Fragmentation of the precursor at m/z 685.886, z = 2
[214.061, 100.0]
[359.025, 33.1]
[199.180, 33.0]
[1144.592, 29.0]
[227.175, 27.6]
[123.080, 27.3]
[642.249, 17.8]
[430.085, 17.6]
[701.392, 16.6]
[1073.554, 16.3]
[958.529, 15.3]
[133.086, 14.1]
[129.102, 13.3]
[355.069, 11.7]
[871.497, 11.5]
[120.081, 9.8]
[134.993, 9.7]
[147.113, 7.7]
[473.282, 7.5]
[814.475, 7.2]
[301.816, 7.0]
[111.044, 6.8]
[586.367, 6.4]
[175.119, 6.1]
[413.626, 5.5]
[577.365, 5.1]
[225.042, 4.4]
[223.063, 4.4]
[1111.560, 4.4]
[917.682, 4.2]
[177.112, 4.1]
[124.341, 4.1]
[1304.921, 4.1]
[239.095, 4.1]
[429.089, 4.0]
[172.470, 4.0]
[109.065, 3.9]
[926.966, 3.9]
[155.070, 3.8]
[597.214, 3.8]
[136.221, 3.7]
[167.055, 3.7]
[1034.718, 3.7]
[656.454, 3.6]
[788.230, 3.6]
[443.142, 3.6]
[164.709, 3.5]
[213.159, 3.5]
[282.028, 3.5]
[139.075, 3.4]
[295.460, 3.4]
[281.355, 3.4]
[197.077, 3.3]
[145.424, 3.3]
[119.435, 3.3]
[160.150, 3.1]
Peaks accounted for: 175.119 (y1 +R); 473.282 (y4 +VQA); 586.367 (y5 +I); 701.392 (y6 +D); 814.475 (y7 +I); 871.497 (y8 +G); 958.529 (y9 +S); 1073.554 (y10 +D); 1144.592 (y11 +A); 227.175 (b2 +LL); 199.180 (a2)
Sequence: LLADSGIDIVQAR - 99%
Formula: C59H103N17O20 | Monoisotopic mass: 1369.7565 Da | Explained intensity: 31% | Neutral mass: 1369.757 Da | Order taken from the database: V10-A12

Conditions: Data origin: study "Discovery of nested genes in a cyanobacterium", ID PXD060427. Sample organism: Synechocystis sp. PCC 6803. Recorded for this sample: strain: PCC 6803 wild type; material: cells; genotype: wild type carrying rhamnose-inducible FLAG-tagged protein plasmid; medium: CD medium, high-density cultivation; time: 24 h after rhamnose induction; extract: anti-FLAG co-immunoprecipitation eluate. The protease used was trypsin. Acquired on Q Exactive HF. The software merged each recognised isotope cluster into one peak at charge 1.